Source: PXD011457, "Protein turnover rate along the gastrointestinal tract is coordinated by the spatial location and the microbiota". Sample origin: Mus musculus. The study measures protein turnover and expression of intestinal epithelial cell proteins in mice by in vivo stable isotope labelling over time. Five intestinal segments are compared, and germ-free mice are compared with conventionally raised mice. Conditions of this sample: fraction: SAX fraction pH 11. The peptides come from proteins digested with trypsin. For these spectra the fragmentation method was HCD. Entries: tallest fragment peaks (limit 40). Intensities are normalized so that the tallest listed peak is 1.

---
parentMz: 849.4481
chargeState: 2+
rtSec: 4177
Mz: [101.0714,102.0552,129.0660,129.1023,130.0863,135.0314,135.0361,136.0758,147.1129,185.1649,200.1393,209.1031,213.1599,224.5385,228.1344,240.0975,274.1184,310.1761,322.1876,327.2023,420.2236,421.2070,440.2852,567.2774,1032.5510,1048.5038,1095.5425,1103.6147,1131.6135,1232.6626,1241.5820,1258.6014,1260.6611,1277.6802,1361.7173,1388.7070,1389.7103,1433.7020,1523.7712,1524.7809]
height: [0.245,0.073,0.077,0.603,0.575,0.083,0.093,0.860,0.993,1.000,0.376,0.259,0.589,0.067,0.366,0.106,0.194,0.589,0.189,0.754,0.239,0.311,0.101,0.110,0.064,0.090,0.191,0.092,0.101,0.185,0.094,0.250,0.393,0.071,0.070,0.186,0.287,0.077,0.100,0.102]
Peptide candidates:
1. VLNIYGRDTVEQYK 0.99
Calculated monoisotopic mass: 1696.8784 Da; Mass error: +1.9 ppm; Bond coverage: 9 of 13; From protein: Unconventional myosin-Id (Myo1d, Q5SYD0); Organism: Mus musculus; Observed mass: 1696.882 Da; Order not shown by the fragments: V1-L2, G6-T9
Ions assigned: a2 185.1649, y1 147.1129, immonium Y 136.0758, b3 327.2023, y1-H2O 129.1023, b2 213.1599, y2 310.1761, y1-NH3 130.0863, b11 1260.6611, int(LN-CO) 200.1393, int(LN) 228.1344, y3-NH3 421.2070, b12 M+1 1389.7103, y10 1258.6014, immonium Q 101.0714, y3-H2O 420.2236, y9 1095.5425, b12 1388.7070, a11 1232.6626, y4 567.2774, b10 1131.6135, b4 440.2852, y10-NH3 1241.5820, a10 1103.6147, immonium E 102.0552, b9 1032.5510